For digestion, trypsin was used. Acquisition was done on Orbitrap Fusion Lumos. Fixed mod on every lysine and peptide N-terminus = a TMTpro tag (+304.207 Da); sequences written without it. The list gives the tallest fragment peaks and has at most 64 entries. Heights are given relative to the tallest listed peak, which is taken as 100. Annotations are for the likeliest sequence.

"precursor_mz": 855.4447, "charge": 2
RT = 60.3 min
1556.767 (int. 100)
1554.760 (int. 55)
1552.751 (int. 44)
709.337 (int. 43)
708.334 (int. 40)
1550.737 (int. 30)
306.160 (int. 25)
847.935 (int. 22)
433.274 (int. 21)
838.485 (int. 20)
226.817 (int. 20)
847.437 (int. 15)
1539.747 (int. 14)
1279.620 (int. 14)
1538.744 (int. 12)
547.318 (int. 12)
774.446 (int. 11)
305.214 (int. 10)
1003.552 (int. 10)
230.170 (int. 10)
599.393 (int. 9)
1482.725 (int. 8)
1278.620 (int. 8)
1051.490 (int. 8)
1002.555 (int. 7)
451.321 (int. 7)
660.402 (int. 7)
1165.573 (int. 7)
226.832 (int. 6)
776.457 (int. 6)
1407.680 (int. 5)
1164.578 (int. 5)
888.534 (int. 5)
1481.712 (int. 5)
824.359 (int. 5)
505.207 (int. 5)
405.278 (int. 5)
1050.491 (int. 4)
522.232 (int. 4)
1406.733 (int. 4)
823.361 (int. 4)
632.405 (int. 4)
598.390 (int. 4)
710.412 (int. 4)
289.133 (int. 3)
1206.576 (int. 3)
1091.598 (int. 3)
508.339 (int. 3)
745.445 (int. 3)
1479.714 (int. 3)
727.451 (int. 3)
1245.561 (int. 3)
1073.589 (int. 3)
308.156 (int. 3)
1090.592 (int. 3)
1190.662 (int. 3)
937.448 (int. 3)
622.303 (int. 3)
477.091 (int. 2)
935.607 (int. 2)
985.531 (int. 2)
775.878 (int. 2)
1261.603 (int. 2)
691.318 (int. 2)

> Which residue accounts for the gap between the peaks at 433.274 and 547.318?
The difference is 114.044, which corresponds to asparagine (N), residue mass 114.043.

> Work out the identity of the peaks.
306.16 is y_2 +MR | 522.23 is y_4 +SE | 708.33 is y_6 +SV | 823.36 is y_7 +D | 1050.49 is y_9 +NI | 433.27 is b_1 +Q | 547.32 is b_2 +N | 660.40 is b_3 +L | 774.45 is b_4 +N | 1002.56 is b_6 +ID | 289.13 is y_2-17 | 505.21 is y_4-17 | 985.53 is b_6-17 | 405.28 is a_1 | 632.41 is a_3 | 305.21 is intact tag

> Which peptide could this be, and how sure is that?
QNLNIDSVSEMR
Reliability: 99%
Other possibilities: -

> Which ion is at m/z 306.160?
The peak at m/z 306.160 belongs to y_2, i.e. the last 2 residues (MR), charge 1+.

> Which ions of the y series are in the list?
y2, y4, y6, y7 and y9.